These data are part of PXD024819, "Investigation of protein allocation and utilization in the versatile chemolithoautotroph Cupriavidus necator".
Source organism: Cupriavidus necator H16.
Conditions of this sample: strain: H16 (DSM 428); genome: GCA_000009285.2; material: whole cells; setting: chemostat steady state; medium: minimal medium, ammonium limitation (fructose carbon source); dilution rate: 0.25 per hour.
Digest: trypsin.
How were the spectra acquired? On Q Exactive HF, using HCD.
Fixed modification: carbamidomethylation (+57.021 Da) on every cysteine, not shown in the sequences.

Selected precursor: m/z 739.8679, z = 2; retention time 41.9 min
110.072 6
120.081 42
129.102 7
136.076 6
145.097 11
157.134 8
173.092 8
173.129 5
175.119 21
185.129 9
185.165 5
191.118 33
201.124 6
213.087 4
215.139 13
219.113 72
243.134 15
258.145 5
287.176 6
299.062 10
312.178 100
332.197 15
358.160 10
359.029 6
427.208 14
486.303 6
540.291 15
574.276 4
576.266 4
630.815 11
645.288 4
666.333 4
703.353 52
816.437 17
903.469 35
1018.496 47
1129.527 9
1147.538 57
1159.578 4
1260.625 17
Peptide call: FAIEDSIYIDHR
Est. probability: 99%
Modified residues: none | Elemental formula: C67H99N17O21 | Explained intensity: 90% | Organism: Cupriavidus necator
Fragment annotation: 110.072 imm(H), 120.081 imm(F), 136.076 imm(Y), 157.134 internal-AI-CO, 173.129 internal-SI-CO, 175.119 y1, 185.129 internal-AI, 191.118 a2, 201.124 internal-SI, 215.139 internal-IE-CO, 219.113 b2, 243.134 internal-IE, 312.178 y2, 332.197 b3, 358.160 internal-IED, 427.208 y3, 540.291 y4, 574.276 y9++, 576.266 b5, 630.815 y10++, 645.288 b6-H2O, 666.333 y11++, 703.353 y5, 816.437 y6, 903.469 y7, 1018.496 y8, 1129.527 y9-H2O, 1147.538 y9, 1260.625 y10